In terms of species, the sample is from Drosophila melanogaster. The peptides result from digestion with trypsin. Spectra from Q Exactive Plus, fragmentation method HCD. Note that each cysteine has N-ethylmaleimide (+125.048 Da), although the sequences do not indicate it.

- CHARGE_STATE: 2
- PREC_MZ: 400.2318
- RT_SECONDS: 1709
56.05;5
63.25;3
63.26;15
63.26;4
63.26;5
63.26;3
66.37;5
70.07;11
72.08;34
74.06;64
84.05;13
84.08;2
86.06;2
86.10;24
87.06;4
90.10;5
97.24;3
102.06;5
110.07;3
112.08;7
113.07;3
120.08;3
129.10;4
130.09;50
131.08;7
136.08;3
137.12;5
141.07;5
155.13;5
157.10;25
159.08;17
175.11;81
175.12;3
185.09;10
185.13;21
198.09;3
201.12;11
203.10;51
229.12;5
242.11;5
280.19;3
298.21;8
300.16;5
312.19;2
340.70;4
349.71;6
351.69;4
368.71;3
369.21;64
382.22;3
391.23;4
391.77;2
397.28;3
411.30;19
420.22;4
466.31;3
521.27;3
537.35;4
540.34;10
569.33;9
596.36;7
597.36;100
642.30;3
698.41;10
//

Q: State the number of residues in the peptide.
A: 7 residues.

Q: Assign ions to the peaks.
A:
m/z 185.13: y1 +R[+10.0083]
m/z 298.21: y2 +I
m/z 411.30: y3 +L
m/z 540.34: y4 +E
m/z 597.36: y5 +G
m/z 698.41: y6 +T
m/z 349.71: y6++
m/z 203.10: b2 +TT
m/z 340.70: y6-H2O++
m/z 185.09: b2-H2O
m/z 242.11: b3-H2O
m/z 74.06: a1
m/z 175.11: a2
m/z 391.23: p-H2O++
m/z 131.08: TG-CO internal
m/z 141.07: TG-H2O internal
m/z 159.08: TG internal
m/z 300.16: GEL internal
m/z 84.05: imm E-H2O
m/z 86.10: imm L/I
m/z 102.06: imm E

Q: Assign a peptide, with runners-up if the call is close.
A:
1) TTGELIR[+10.0083] (confident, 99%)

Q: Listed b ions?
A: b2.

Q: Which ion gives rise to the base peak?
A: The peak at m/z 597.36 belongs to y5, i.e. the last 5 residues (GELIR), charge 1+.

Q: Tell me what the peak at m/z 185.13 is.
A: The m/z 185.13 peak is y1, meaning the last residue (R), charge 1+.

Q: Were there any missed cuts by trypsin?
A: No, none.